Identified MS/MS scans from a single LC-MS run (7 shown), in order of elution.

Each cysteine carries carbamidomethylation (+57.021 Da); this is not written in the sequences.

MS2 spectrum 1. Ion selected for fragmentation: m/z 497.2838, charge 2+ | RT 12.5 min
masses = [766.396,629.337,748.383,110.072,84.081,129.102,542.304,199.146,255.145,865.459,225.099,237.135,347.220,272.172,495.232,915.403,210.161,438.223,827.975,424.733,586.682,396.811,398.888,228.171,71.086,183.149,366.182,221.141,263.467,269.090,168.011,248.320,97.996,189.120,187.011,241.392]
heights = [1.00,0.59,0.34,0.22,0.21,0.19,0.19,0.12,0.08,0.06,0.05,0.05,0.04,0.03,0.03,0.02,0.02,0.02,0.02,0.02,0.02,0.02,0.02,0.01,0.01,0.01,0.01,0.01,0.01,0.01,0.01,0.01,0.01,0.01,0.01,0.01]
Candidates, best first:
- KVHSGNVPR, probability 0.99
Formula: C42H72N16O12; Calculated mass: 992.5516 Da; Explained intensity: 83%
Fragment ions:
- Imm-K-17, 84.08
- Imm-H, 110.07
- b2-18, 210.16
- internal HS, 225.10
- b2, 228.17
- internal VH, 237.14
- b5^2, 255.15
- y2, 272.17
- b3-18, 347.22
- y5, 542.30
- y6, 629.34
- y7-18, 748.38
- y7, 766.40
- y8, 865.46

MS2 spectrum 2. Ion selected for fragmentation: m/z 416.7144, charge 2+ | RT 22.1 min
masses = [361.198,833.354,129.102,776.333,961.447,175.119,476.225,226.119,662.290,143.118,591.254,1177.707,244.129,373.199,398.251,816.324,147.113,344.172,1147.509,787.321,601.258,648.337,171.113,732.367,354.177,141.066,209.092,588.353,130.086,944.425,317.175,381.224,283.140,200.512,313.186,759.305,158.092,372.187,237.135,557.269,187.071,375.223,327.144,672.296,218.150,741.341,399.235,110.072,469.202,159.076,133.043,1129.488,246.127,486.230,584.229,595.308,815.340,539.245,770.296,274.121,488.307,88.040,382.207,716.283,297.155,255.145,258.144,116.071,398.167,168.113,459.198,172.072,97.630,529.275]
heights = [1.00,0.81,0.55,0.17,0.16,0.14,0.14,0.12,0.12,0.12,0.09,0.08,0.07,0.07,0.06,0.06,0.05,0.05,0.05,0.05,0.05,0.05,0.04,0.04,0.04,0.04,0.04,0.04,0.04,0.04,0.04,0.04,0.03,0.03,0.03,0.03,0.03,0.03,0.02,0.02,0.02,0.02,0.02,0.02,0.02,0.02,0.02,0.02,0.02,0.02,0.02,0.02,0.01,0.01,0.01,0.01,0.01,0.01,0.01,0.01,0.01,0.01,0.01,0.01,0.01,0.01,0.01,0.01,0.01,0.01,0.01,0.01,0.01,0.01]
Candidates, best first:
- SPCIVEK, probability 0.90
Formula: C35H61N9O12S; Calculated mass: 831.4160 Da; Explained intensity: 16%
Fragment ions:
- y1-18, 129.10
- y1-17, 130.09
- Imm-C(cam), 133.04
- y1, 147.11
- y2-18, 258.14
- y6^2, 373.20
- y3, 375.22
- y4, 488.31
- b5, 557.27
- y5, 648.34
Probable co-eluting peptide: VADKGNADDWR, charge 3, m/z 416.20; its peaks: b2 171.11, y1 175.12, y2 361.20, y3 476.23, y4 591.25, y5 662.29, y6 776.33, y7 833.35, y8 961.45, y10 1147.51

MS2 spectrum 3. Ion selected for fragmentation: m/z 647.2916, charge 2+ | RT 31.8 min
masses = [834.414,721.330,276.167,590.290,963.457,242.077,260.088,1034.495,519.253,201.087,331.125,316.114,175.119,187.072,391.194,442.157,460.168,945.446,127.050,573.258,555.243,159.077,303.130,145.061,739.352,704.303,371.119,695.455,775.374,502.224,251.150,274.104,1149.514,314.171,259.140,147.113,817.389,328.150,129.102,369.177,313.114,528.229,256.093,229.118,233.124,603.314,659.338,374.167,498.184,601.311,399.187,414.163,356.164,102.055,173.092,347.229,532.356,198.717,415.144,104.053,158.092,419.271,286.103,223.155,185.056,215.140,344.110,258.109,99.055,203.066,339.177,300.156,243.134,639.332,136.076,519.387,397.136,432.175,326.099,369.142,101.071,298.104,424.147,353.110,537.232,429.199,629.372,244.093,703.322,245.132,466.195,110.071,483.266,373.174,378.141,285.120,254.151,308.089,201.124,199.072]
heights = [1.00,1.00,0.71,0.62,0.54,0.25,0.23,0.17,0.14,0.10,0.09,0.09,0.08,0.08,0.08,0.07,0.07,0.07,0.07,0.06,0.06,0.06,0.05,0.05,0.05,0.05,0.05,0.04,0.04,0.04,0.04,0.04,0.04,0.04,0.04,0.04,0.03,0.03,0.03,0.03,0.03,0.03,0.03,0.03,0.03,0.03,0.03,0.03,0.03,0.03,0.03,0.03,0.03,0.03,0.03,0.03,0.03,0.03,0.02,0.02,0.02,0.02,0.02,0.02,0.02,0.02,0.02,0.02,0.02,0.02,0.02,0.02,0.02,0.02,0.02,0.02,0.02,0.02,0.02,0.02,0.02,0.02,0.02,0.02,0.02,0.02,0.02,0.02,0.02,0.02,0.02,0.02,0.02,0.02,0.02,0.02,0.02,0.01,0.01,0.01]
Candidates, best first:
- GSDAELMAQDTR, probability 0.99
Formula: C50H84N16O22S; Calculated mass: 1292.5667 Da; Explained intensity: 82%
Fragment ions:
- Imm-Q, 101.07
- Imm-E, 102.06
- Imm-M, 104.05
- b2-18, 127.05
- b2, 145.06
- y1-17, 158.09
- internal DA-28, 159.08
- internal AE-28, 173.09
- y1, 175.12
- internal SD-18, 185.06
- internal DA, 187.07
- internal AE, 201.09
- internal SD, 203.07
- internal EL-28, 215.14
- b3-18, 242.08
- internal EL, 243.13
- internal QD, 244.09
- internal LM, 245.13
- internal SDA-18, 256.09
- y2-17, 259.14
- b3, 260.09
- internal SDA, 274.10
- y2, 276.17
- internal DAE-18, 298.10
- a4, 303.13
- b4-18, 313.11
- internal AEL, 314.17
- internal DAE, 316.11
- b4, 331.13
- y3-17, 374.17
- y3, 391.19
- internal DAEL, 429.20
- a5, 432.18
- b5-18, 442.16
- b5, 460.17
- y4-17, 502.22
- y4, 519.25
- b6-18, 555.24
- y5, 590.29
- y6-18, 703.32
- y6, 721.33
- y7-17, 817.39
- y7, 834.41
- y8-18, 945.45
- y8, 963.46
- y9, 1034.50
- y10, 1149.51

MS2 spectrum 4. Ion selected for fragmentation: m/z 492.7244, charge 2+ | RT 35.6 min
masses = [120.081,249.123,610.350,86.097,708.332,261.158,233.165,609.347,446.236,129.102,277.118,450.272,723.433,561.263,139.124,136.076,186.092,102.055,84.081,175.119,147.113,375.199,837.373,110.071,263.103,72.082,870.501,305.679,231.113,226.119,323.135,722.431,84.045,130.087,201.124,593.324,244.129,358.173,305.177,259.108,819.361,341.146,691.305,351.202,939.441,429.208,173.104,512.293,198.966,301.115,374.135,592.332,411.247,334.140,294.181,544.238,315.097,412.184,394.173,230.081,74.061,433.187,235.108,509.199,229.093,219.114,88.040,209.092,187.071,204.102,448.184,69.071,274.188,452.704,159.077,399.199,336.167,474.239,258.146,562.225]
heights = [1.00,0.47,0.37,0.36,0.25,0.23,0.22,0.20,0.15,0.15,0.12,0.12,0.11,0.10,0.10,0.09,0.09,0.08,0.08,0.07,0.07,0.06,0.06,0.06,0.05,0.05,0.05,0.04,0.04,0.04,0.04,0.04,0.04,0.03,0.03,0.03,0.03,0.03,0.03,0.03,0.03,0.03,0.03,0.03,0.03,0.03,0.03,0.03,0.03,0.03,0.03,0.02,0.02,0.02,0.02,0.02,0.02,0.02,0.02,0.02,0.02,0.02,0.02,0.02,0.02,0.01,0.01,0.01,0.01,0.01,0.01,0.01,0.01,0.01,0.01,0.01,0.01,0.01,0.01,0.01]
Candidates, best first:
- FEFDANNK, probability 0.99
Formula: C44H61N11O15; Calculated mass: 983.4349 Da; Explained intensity: 55%; Source protein: Peptidase M16 (FUT82_13050, A0A0B7GR12)
Fragment ions:
- Imm-E-18, 84.05
- Imm-K-17, 84.08
- Imm-D, 88.04
- Imm-E, 102.06
- Imm-F, 120.08
- y1-18, 129.10
- y1-17, 130.09
- y1, 147.11
- internal DA-28, 159.08
- internal DA, 187.07
- internal NN, 229.09
- internal FD-28, 235.11
- y2-17, 244.13
- a2, 249.12
- b2-18, 259.11
- y2, 261.16
- internal FD, 263.10
- b2, 277.12
- internal DAN, 301.12
- internal FDA, 334.14
- y3-17, 358.17
- y3, 375.20
- y4-17, 429.21
- y4, 446.24
- internal FDAN, 448.18
- y5-17, 544.24
- y5, 561.26
- y6-17, 691.31
- y6, 708.33
- y7-18, 819.36
- y7, 837.37

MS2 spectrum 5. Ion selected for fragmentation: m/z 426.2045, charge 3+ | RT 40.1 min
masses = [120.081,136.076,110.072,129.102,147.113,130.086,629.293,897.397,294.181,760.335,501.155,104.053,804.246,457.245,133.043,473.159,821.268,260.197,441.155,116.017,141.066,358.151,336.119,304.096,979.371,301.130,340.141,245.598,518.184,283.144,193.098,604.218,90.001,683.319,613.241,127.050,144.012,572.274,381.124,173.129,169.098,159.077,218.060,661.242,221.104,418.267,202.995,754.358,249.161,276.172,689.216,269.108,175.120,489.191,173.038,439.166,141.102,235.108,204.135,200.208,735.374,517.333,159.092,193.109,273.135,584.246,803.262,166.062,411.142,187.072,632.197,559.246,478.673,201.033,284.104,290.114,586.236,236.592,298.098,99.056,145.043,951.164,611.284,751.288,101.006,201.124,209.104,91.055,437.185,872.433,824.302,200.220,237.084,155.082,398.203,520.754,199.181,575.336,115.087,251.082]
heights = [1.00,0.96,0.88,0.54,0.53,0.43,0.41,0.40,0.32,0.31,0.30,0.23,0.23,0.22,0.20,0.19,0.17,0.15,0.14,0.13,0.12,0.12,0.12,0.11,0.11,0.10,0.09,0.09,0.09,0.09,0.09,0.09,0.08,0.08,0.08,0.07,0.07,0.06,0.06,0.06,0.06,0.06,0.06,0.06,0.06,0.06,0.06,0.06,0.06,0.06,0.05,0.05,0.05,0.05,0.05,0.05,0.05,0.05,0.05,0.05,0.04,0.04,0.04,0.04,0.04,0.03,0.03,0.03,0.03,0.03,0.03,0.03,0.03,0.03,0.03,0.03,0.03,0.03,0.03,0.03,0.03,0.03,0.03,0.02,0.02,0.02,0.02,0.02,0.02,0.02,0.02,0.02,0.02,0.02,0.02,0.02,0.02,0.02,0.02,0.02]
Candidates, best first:
- ADFAHCISDIK, probability 0.99
Formula: C55H85N15O18S; Calculated mass: 1275.5918 Da; Explained intensity: 33%; Source protein: Elongation factor G (fusA, A0A0B7GUM4)
Fragment ions:
- Imm-H, 110.07
- Imm-F, 120.08
- y1-18, 129.10
- y1-17, 130.09
- Imm-C(cam), 133.04
- y1, 147.11
- a2, 159.08
- b2, 187.07
- y2, 260.20
- y5, 575.34
- y6, 735.37
- y7, 872.43

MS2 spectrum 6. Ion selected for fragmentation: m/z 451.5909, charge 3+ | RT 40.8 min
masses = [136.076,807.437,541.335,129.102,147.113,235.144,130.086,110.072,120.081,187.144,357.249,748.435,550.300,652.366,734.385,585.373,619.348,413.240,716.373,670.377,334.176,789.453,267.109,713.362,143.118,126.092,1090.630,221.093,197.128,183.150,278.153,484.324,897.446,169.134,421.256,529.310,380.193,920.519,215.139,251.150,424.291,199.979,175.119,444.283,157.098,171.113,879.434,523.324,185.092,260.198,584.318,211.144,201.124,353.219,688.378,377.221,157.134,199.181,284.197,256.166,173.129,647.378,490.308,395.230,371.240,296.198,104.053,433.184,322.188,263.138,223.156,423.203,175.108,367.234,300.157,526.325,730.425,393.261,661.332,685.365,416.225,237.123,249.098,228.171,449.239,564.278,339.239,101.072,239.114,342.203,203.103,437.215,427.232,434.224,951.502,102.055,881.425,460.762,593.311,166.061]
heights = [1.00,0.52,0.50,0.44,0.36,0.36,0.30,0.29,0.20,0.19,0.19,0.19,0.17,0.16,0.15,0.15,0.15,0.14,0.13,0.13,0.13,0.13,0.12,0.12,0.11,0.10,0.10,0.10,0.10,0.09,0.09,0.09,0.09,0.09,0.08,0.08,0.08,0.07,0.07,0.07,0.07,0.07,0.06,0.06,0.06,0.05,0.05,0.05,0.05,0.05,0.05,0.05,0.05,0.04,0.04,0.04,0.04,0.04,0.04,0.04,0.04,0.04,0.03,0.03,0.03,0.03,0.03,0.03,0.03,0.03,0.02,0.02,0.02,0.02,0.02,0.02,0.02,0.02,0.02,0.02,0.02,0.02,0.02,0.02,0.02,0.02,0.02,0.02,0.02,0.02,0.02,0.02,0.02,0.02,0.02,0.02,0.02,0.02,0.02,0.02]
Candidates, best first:
- VYGLIHEPSPIK, probability 0.99
Formula: C64H101N15O17; Calculated mass: 1351.7500 Da; Explained intensity: 61%; Source protein: ABC transporter ATP-binding protein (FUT82_14280, A0A0B7GWR6)
Fragment ions:
- Imm-E, 102.06
- Imm-H, 110.07
- y1-18, 129.10
- y1-17, 130.09
- Imm-Y, 136.08
- internal GL-28, 143.12
- y1, 147.11
- internal PS-28, 157.10
- internal GL, 171.11
- internal PI-28, 183.15
- internal PS, 185.09
- internal PI, 211.14
- internal YG, 221.09
- internal IH-28, 223.16
- a2, 235.14
- internal HE-28, 239.11
- internal HE-18, 249.10
- internal IH, 251.15
- y2, 260.20
- b2, 263.14
- internal HE, 267.11
- internal GLI, 284.20
- internal YGL, 334.18
- y3-18, 339.24
- y3, 357.25
- internal IHE, 380.19
- internal PSPI, 395.23
- internal GLIH, 421.26
- y4, 444.28
- y8^2, 460.76
- y5-18, 523.32
- y5, 541.34
- y6-18, 652.37
- y6, 670.38
- y7, 807.44
- y8, 920.52
- y10, 1090.63

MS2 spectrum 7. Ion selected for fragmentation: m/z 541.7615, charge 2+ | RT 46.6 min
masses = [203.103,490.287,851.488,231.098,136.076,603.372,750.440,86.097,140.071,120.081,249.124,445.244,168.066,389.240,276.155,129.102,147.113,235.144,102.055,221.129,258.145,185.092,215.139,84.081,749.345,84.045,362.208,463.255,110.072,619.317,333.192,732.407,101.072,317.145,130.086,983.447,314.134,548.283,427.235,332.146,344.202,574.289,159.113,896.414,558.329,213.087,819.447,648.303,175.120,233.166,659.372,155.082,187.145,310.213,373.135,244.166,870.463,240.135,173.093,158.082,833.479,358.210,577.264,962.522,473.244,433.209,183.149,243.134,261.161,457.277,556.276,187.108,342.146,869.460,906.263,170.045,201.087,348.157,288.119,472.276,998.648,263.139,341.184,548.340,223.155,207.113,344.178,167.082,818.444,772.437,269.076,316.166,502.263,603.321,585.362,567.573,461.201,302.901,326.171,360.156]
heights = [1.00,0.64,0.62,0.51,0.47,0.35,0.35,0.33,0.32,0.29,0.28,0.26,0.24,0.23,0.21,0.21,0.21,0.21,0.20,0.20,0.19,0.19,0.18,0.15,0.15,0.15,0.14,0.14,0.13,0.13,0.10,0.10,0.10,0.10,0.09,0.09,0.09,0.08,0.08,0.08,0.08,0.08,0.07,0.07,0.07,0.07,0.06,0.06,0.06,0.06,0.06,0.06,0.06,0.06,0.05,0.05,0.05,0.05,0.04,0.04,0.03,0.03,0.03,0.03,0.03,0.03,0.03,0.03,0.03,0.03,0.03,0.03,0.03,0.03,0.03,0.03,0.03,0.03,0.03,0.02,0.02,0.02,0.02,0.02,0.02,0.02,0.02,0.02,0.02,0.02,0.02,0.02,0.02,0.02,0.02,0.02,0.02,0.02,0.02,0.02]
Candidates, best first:
- VSFTADEWK, probability 0.90
Formula: C50H71N11O16; Calculated mass: 1081.5080 Da; Explained intensity: 16%
Fragment ions:
- Imm-E-18, 84.05
- Imm-K-17, 84.08
- Imm-E, 102.06
- Imm-F, 120.08
- y1-18, 129.10
- y1-17, 130.09
- y1, 147.11
- a2, 159.11
- b2, 187.11
- b3-18, 316.17
- y2, 333.19
- y4, 577.26
- y5, 648.30
- y6, 749.35
- y7, 896.41
- y8, 983.45
Probable co-eluting peptide: TETFITLEK, charge 2, m/z 541.29; its peaks: b2 231.10, y2 276.16, b3 332.15, y3 389.24, y4 490.29, y5 603.37, y6 750.44, y7 851.49

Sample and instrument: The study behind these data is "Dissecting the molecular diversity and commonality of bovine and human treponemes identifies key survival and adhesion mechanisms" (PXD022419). Sample conditions: organism: Treponema phagedenis; material: cell pellet. Proteins were subjected to digestion with trypsin. Instrument of acquisition: Q Exactive.